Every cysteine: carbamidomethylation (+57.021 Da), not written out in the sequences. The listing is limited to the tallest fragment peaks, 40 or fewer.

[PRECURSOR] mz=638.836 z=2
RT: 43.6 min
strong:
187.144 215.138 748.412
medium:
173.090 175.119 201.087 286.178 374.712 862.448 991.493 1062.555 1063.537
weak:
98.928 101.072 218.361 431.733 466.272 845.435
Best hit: TIAENPANYKR (confidence 99%)
Theoretical neutral mass: 1275.6571 Da | Explained intensity: 86% | Backbone bonds with an ion: 6 of 10 | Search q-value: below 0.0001 | Taxon: Streptococcus pneumoniae | Observed mass: 1275.657 Da | Stretches of unproven order: T1-I2, P6-N8, Y9-K10
Ion assignments: 187.144 = a2 | 748.412 = y6 | 215.138 = b2 | 862.448 = y7 | 991.493 = y8 | 286.178 = b3 | 175.119 = y1 | 374.712 = y6++ | 201.087 = AE internal | 173.090 = AE-CO internal | 431.733 = y7++ | 845.435 = y7-NH3 | 466.272 = y3

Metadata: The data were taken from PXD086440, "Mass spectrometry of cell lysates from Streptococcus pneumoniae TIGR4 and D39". Species listed for the study: Streptococcus pneumoniae TIGR4 and Streptococcus pneumoniae D39. Cleaved with trypsin. MS/MS acquired on Q Exactive HF.